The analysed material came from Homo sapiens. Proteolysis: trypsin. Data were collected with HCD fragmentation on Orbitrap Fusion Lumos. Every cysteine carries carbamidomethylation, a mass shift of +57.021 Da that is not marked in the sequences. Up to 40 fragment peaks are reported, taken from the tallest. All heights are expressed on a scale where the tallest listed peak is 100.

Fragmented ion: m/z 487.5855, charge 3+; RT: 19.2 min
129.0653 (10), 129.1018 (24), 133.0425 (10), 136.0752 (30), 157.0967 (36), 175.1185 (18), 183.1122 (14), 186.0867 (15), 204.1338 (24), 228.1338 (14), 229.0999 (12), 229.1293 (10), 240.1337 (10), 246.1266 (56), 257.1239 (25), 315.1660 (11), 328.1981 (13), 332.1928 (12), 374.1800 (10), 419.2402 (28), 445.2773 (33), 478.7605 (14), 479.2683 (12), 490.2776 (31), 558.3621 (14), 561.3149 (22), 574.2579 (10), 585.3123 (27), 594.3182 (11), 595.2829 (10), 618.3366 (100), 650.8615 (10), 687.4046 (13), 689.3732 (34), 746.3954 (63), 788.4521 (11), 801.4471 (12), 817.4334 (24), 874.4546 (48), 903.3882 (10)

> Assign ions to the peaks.
* 204.13 = y(2) +GK
* 332.19 = y(3) +Q
* 445.28 = y(4) +L
* 558.36 = y(5) +I
* 687.40 = y(6) +E
* 801.45 = y(7) +N
* 594.32 = y(10)^2 +EEK
* 650.86 = y(11)^2 +L
* 903.39 = b(7)
* 129.10 = y(1)-H2O
* 315.17 = y(3)-NH3
* 585.31 = y(10)-H2O^2
* 133.04 = a(1)
* 246.13 = a(2)

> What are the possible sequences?
CLEEKNEILQGK
Est. probability: 0.99
Probable co-eluting peptide: VGAGAGAAPFR/2 at m/z 487.26, with b(2) 157.10, y(1) 175.12, b(3) 228.13, y(3) 419.24, y(4) 490.28, y(5) 561.31, y(6) 618.34, y(7) 689.37, y(8) 746.40, y(9) 817.43, y(10) 874.45